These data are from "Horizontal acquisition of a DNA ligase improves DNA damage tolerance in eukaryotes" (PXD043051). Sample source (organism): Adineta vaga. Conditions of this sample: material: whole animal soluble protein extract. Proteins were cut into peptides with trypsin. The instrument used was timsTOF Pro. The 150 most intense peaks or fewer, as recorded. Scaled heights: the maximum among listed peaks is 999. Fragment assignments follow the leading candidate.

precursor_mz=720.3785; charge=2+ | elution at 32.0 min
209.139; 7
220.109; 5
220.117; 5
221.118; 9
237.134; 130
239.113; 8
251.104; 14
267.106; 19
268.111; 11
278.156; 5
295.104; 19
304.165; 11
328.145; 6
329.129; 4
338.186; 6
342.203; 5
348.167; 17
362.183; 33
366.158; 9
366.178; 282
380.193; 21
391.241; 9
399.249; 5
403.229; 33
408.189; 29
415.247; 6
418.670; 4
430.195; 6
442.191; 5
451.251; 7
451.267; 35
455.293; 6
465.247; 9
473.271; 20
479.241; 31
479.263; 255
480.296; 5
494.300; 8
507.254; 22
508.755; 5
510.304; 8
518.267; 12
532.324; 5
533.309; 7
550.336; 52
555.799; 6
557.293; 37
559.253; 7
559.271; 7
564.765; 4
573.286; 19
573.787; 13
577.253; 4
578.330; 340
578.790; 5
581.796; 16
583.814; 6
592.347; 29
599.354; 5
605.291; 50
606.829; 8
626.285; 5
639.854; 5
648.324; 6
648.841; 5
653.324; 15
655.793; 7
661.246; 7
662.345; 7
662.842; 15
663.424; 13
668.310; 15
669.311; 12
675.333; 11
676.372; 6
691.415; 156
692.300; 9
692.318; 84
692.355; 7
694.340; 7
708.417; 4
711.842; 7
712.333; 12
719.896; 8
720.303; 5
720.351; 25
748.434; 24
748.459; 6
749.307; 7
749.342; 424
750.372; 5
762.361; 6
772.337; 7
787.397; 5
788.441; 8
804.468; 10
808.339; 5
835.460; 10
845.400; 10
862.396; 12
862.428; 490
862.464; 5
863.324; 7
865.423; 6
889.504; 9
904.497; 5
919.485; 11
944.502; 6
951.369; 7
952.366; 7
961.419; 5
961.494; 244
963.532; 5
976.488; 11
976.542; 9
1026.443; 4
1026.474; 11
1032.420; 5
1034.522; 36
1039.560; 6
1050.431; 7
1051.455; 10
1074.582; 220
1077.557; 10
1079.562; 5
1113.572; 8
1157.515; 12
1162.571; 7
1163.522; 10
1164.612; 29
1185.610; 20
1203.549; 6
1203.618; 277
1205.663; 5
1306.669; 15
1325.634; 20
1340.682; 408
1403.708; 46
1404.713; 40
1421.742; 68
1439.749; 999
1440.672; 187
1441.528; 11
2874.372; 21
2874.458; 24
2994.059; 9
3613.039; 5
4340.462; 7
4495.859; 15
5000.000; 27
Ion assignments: y2 +ER = 304.165; y3 +V = 403.229; y5 +SD = 605.291; y6 +S = 692.318; y7 +G = 749.342; y8 +I = 862.428; y9 +V = 961.494; y10 +L = 1074.582; y11 +E = 1203.618; y12 +H = 1340.682; b2 +VH = 237.134; b3 +E = 366.178; b4 +L = 479.263; b5 +V = 578.330; b6 +I = 691.415; b7 +G = 748.434; b8 +S = 835.460; y8-NH3 = 845.400; y11-H2O = 1185.610; b3-H2O = 348.167; b9-H2O = 904.497; a2 = 209.139; a3 = 338.186; a4 = 451.267; a5 = 550.336; prec = 1439.749; internal ELV = 342.203; internal HEL-H2O = 362.183; internal HEL = 380.193
Best candidate: VHELVIGSSDVER
Probability correct: 99%
Next best: none close
Modified residues: none | Chemical formula: C61H102N18O22 | Calculated mass: 1438.7416 Da | Mass error: +0.6 ppm | Share of listed intensity explained: 75% | Bonds covered: 10 of 12 | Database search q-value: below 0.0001
Probable second peptide in the scan: DYQDDKADVIMK, charge 2, m/z 720.84; its peaks: y2 = 278.156; y3 = 391.241; y6 = 676.372; y7 = 804.468; b8 = 951.369; y9 = 1034.522; b9 = 1050.431; y10 = 1162.571; b10 = 1163.522; y11 = 1325.634